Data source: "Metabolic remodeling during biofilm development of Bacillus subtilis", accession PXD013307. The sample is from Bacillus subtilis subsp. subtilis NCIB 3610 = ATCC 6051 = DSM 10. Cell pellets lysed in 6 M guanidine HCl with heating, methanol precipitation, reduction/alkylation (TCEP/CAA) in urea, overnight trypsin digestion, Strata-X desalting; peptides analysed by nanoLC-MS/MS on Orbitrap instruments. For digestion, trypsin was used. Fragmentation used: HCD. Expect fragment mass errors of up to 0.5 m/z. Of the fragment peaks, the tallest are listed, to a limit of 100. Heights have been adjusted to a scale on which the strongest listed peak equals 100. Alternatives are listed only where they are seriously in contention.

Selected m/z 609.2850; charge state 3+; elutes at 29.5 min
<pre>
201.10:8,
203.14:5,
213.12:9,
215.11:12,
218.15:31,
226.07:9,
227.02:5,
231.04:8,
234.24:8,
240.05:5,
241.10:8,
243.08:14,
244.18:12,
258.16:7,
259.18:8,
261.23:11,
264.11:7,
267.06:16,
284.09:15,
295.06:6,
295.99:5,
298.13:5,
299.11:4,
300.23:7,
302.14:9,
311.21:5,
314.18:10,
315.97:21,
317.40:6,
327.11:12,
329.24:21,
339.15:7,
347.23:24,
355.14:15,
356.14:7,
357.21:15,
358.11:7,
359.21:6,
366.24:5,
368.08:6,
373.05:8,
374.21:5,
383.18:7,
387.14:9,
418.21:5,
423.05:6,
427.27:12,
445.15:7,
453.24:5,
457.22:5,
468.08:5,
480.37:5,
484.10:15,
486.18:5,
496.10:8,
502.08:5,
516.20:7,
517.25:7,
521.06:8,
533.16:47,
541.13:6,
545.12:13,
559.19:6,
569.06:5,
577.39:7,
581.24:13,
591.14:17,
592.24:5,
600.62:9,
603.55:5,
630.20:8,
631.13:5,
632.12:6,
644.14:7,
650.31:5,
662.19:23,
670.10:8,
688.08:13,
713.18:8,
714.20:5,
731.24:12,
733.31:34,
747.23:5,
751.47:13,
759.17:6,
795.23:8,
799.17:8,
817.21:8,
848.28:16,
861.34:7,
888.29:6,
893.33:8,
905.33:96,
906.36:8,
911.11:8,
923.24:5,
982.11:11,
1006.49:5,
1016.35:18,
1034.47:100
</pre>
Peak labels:
261.23	y4 2+
315.97	b5 2+
517.25	b4
630.20	b5
650.31	y5
731.24	b6
733.31	b12 2+
751.47	y6
ID: M(ox)RVNITLAC(cam)TEC(cam)GER
How sure: 99%
Modified residues: oxidation on M1, carbamidomethylation on C9 and carbamidomethylation on C12 | Theoretical neutral mass: 1824.8281 Da | Matched intensity: 10% | Protein match: Large ribosomal subunit protein bL33A (rpmGA, P56849) | Location: 1-15 | Organism: Bacillus subtilis